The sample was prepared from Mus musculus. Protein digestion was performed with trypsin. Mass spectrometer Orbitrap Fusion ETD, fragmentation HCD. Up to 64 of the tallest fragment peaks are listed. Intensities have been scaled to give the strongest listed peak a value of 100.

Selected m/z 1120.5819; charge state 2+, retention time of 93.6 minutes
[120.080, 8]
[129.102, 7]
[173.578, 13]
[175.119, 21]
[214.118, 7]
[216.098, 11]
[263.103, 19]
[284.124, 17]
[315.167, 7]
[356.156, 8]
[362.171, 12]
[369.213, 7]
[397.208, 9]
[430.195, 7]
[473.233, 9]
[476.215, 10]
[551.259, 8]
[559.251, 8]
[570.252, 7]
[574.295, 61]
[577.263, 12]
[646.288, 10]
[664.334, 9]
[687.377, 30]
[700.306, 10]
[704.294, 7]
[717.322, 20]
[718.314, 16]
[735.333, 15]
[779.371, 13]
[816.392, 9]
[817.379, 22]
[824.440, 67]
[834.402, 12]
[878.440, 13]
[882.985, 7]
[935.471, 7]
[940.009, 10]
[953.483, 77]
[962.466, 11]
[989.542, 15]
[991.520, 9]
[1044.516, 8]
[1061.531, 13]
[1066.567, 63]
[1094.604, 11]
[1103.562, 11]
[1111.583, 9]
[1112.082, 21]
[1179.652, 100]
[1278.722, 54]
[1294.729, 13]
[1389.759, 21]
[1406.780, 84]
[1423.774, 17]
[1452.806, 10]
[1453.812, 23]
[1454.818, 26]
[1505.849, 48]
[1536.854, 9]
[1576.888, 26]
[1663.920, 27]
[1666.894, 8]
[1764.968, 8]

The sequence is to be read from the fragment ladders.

The precursor appears at m/z 1120.5819 with charge 2+; its neutral mass is 2239.149 Da.

y fragments, read from the C-terminus, starting with one water and one proton (19.018):
y1 175.119: +156.101 = R
y? 574.295: +399.176 = unidentified residues
y? 687.377: +113.082 = L/I
y? 824.440: +137.063 = H
y? 953.483: +129.043 = E
y? 1066.567: +113.084 = L/I
y? 1179.652: +113.085 = L/I
y? 1278.722: +99.070 = V
y? 1406.780: +128.058 = Q
y? 1505.849: +99.069 = V
y? 1576.888: +71.039 = A
y? 1663.920: +87.032 = S
y? 1764.968: +101.048 = T
Step from the final y ion to the whole peptide (MH+): 475.19 = unidentified residues

Stepping through the b ions from the N-terminus, beginning from a proton (1.007):
b2 263.103: +262.096 = a mass that would fit C(+45.99) + L/I, or D + F, or M + M
b3 362.171: +99.068 = V
b4 476.215: +114.044 = N
b5 577.263: +101.048 = T
b7 735.333: +158.070 = a mass that would fit A + S, or G + T
b8 834.402: +99.069 = V
b9 962.466: +128.064 = Q
b10 1061.531: +99.065 = V
b? 1666.894: +605.363 = unidentified residues

Result: [262.096]VNTSAVQVLLEHL[399.176]R, incomplete where a mass is shown. Mass does not tell L from I, so L stands for either.

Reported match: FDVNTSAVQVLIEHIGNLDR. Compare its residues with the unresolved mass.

The gap of 262.096 is FD, calculated 262.095.
The gap of 399.176 is GNLD, calculated 399.175.
Total: 2239.160 Da calculated, 2239.149 Da from the precursor.

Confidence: firm, 99%
Peaks accounted for: {"1179.652": "y10", "1406.780": "y12", "953.483": "y8", "824.440": "y7", "1066.567": "y9", "574.295": "y5", "1278.722": "y11", "1505.849": "y13", "687.377": "y6", "1663.920": "y15", "1576.888": "y14", "817.379": "b8-NH3", "175.119": "y1", "1112.082": "prec-NH3++", "1389.759": "y12-NH3", "717.322": "b7-H2O", "263.103": "b2", "735.333": "b7", "989.542": "y18++", "1061.531": "b10", "362.171": "b3", "834.402": "b8", "577.263": "b5", "962.466": "b9", "216.098": "internal NT", "940.009": "y17++", "476.215": "b4", "646.288": "b6-H2O", "816.392": "b8-H2O", "1111.583": "prec-H2O++", "1764.968": "y16", "559.251": "b5-H2O", "120.080": "immonium F", "1666.894": "b15", "882.985": "y16++", "935.471": "y8-H2O", "315.167": "internal VNT", "214.118": "internal VN", "430.195": "internal DVNT"}